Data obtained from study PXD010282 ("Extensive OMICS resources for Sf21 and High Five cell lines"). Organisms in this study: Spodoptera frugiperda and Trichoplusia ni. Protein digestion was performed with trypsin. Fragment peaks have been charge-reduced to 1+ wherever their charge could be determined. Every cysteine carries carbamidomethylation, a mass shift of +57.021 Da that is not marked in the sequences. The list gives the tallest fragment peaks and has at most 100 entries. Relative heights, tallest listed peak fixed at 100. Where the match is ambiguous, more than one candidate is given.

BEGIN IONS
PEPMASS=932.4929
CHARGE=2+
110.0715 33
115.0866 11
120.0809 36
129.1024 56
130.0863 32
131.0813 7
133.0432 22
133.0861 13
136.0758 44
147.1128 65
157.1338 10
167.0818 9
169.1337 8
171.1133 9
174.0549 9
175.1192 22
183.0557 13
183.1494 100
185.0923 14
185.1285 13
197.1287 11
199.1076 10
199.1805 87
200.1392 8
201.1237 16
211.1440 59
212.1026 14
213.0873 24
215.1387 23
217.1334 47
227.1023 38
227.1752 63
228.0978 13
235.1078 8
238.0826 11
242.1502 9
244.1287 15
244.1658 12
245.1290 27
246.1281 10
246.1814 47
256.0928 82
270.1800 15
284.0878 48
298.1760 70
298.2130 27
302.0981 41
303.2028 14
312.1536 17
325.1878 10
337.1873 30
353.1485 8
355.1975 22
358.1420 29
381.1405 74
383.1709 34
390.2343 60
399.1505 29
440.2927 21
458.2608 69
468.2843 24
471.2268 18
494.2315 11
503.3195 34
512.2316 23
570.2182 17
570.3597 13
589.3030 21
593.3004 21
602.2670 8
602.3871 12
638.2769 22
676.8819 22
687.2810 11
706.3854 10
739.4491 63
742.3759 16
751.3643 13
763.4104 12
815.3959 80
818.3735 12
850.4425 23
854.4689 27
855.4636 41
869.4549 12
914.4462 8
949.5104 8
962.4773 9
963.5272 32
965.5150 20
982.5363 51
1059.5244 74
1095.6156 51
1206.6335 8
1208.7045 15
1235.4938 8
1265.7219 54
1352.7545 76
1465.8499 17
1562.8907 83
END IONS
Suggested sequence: [Formyl]-DGTPLSGLIQDHVISGVK (fairly high)
Chemical formula: C81H134N22O28
Theoretical neutral mass: 1862.9738 Da
Precursor mass error: -1.4 ppm
Matched intensity: 43%
Bonds covered: 15 of 17
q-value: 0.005
Peak identities: 110.0715 = H immonium; 129.1024 = y1-H2O+; 130.0863 = y1-NH3+; 147.1128 = y1+; 244.1287 = int(SGV); 246.1814 = y2+; 284.0878 = b3-H2O+; 298.1760 = int(PLS); 302.0981 = b3+; 303.2028 = y3+; 355.1975 = int(PLSG); 381.1405 = b4-H2O+; 390.2343 = y4+; 399.1505 = b4+; 468.2843 = int(PLSGL); 503.3195 = y5+; 512.2316 = b5+; 602.3871 = y6+; 638.2769 = b7-H2O+; 676.8819 = y13++; 739.4491 = y7+; 751.3643 = b8-H2O+; 850.4425 = b17-H2O++; 854.4689 = y8+; 982.5363 = y9+; 1095.6156 = y10+; 1208.7045 = y11+; 1265.7219 = y12+; 1352.7545 = y13+; 1465.8499 = y14+; 1562.8907 = y15+